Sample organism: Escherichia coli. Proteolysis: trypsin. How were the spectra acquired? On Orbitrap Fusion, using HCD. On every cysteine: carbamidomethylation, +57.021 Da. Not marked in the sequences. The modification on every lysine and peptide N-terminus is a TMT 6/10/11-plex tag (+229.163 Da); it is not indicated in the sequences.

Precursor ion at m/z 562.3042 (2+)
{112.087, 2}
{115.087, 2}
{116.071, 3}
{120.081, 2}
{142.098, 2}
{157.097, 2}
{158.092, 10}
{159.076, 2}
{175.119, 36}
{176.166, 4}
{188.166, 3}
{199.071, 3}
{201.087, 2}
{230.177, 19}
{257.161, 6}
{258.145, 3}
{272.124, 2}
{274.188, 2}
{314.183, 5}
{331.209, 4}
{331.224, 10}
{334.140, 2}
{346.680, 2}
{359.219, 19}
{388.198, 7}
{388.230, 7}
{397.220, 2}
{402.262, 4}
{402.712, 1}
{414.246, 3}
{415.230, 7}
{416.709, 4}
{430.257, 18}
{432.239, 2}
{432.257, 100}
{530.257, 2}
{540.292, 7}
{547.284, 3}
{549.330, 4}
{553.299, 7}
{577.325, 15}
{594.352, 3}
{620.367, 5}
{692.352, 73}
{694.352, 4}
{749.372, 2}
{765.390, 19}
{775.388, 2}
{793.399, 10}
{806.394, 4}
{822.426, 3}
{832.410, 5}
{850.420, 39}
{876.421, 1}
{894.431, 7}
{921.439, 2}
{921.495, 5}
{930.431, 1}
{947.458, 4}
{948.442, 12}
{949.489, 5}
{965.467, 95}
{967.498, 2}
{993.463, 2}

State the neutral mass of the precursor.
Subtract 1.00728 from the m/z and multiply the result by 2: 1122.594 Da.

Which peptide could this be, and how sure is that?
EAFDTGVR - very high, 99%

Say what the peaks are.
y1 175.119
y2 274.188
y3 331.209
y4 432.257
y5 547.284
y6 694.352
y7 765.390
b1 359.219
b2 430.257
b3 577.325
b4 692.352
b5 793.399
b6 850.420
b7 949.489
y1-NH3 158.092
y2-NH3 257.161
y3-NH3 314.183
y4-H2O 414.246
y4-NH3 415.230
y5-NH3 530.257
b5-H2O 775.388
b6-H2O 832.410
a1 331.224
a2 402.262
a3 549.330
a6 822.426
a7 921.495
parent-H2O^2 553.299
int GV 157.097
int TG 159.076
int TGV 258.145
int AFD 334.140
imm(R-NH3) 112.087
imm(F) 120.081

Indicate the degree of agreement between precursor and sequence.
theoretical_mz=562.3009; error=+5.9 ppm.

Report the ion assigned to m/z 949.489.
It is b7 at m/z 949.489: the first 7 residues (EAFDTGV), charge 1+.

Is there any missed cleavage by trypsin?
None present.